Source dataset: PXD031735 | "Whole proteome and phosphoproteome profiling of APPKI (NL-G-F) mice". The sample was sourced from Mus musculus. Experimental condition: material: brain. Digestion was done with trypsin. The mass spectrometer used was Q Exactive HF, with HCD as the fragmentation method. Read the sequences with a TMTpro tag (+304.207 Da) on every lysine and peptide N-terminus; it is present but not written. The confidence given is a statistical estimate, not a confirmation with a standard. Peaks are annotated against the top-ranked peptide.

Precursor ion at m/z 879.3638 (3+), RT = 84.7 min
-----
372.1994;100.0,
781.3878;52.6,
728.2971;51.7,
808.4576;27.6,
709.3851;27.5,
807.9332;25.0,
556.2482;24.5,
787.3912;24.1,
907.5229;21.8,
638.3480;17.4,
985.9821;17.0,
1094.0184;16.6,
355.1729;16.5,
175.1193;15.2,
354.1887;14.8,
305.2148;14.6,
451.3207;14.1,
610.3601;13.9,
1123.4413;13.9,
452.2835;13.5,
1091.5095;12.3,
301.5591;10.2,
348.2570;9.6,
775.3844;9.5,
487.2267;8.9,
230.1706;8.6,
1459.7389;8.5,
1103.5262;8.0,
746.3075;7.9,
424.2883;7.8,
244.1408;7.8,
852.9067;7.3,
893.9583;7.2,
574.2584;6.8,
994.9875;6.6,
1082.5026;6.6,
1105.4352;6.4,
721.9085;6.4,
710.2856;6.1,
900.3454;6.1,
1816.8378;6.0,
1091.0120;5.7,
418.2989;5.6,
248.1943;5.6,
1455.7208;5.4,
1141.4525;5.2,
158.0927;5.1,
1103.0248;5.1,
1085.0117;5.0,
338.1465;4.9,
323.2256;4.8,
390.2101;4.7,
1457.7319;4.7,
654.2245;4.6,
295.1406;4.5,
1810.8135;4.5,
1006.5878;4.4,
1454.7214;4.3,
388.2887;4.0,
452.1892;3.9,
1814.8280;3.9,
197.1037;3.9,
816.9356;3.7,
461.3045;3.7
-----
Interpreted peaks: y1 (175.12), b1 (452.28), b3 (638.35), b4 (709.39), b5 (808.46), b6 (907.52), b7 (1006.59), b9²⁺ (610.36), y1-NH3 (158.09), y2-H3PO4 (244.14), y3-H3PO4 (372.20), y4-H3PO4 (487.23), y5-H3PO4 (654.22), b12-H3PO4²⁺ (721.91), b14-H3PO4²⁺ (807.93), b16-H3PO4²⁺ (893.96), a1 (424.29), intact tag (305.21)
Assignment: FGEAVVVGRPGS(ph)GDGDS(ph)DQS(ph)R, 95%
Calculated monoisotopic mass: 2635.0679 Da | Intensity explained: 41% | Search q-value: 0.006 | Protein match: Voltage-dependent R-type calcium channel subunit alpha-1E (Cacna1e, Q61290) | Position in protein: 4-24 | Organism: Mus musculus | Precursor neutral mass: 2635.070 Da | Stretches of unproven order: G2-E3, G8-R9, P10-S20